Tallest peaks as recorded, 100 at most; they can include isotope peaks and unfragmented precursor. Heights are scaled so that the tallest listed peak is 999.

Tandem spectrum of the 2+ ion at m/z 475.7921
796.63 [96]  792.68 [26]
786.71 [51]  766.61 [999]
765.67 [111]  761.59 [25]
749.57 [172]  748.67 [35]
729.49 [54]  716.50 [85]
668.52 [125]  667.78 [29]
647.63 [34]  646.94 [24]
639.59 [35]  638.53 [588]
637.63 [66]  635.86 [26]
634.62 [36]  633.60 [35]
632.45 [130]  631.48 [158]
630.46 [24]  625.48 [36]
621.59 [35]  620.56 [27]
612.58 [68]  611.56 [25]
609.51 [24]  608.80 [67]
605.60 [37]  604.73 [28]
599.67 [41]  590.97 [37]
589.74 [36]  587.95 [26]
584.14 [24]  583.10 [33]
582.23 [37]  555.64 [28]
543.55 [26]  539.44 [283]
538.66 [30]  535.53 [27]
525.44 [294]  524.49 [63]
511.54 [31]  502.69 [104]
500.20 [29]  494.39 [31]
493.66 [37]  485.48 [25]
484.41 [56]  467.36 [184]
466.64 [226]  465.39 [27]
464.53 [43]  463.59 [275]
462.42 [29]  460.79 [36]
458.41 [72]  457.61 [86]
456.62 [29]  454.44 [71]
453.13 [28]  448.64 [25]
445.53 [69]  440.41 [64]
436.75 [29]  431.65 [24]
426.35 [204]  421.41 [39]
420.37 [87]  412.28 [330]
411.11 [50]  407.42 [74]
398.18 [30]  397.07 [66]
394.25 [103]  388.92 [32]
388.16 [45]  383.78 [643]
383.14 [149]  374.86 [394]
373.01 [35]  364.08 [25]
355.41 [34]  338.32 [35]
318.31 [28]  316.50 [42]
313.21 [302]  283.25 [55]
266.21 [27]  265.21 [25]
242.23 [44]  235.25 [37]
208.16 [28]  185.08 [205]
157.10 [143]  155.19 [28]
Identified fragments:
155.19: y1
283.25: y2
412.28: y3
525.44: y4
638.53: y5
766.61: y6
383.78: y6++
185.08: b2
313.21: b3
426.35: b4
539.44: b5
668.52: b6
796.63: b7
266.21: y2-NH3
394.25: y3-H2O
749.57: y6-NH3
374.86: y6-H2O++
157.10: a2
639.59: y5 13C
Matches:
* AIQLLEQK(+8) | very strong
Elemental formula: C36[13C]6H75N9[15N]2O13
Monoisotopic mass: 949.5688 Da
Mass error: +0.9 ppm
Share of listed intensity explained: 54%
Cleavages seen: 6 of 7
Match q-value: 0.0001
Source protein: Leucine--tRNA ligase (leuS, A6QHU1)
Order taken from the database: A1-I2

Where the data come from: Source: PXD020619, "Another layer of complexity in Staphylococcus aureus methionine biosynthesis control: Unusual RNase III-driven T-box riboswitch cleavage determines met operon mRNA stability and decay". Organism: Staphylococcus aureus subsp. aureus str. Newman. The proteins underwent trypsin digestion. The experiment used CID for fragmentation. Low-resolution MS/MS; allow 0.5 m/z on fragment masses.